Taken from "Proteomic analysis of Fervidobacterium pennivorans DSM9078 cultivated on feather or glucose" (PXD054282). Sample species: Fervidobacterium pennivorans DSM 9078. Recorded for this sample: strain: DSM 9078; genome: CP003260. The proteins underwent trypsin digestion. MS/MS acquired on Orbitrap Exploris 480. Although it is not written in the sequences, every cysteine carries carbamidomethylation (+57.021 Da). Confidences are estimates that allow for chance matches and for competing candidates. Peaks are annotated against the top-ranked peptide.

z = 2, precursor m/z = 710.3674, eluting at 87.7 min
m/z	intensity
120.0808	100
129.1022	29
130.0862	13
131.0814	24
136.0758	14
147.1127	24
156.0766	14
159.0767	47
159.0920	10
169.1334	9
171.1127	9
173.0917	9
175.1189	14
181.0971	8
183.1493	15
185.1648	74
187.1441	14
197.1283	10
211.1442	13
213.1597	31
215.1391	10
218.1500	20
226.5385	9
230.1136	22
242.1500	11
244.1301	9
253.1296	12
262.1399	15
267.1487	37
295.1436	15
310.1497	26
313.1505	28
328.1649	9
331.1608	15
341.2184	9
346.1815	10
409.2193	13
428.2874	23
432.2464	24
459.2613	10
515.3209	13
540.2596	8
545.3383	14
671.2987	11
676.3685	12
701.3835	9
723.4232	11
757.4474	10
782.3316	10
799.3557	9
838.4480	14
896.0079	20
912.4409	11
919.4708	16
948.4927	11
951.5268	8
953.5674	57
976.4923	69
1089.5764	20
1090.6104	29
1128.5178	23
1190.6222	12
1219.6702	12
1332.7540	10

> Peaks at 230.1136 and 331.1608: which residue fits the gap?
Gap: 101.0472 | Match: threonine (T) | Residue mass: 101.0477

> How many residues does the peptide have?
A total of 14 residues.

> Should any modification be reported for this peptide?
Yes. Modification entry: deamidation on N13.

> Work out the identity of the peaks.
y1	147.1127
y2	262.1399
y4	432.2464
y6	676.3685
y8	919.4708
y9	976.4923
y10	1089.5764
y11	1190.6222
b2	159.0767
b3	230.1136
b4	331.1608
y1-18	129.1022
y1-17	130.0862
y2-18	244.1301
b4-18	313.1505
a2	131.0814
immonium W	159.0920

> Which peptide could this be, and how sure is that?
SAATLGGWMLGIN[Deamidated]K
Estimated confidence: 99%
Runners-up: nothing close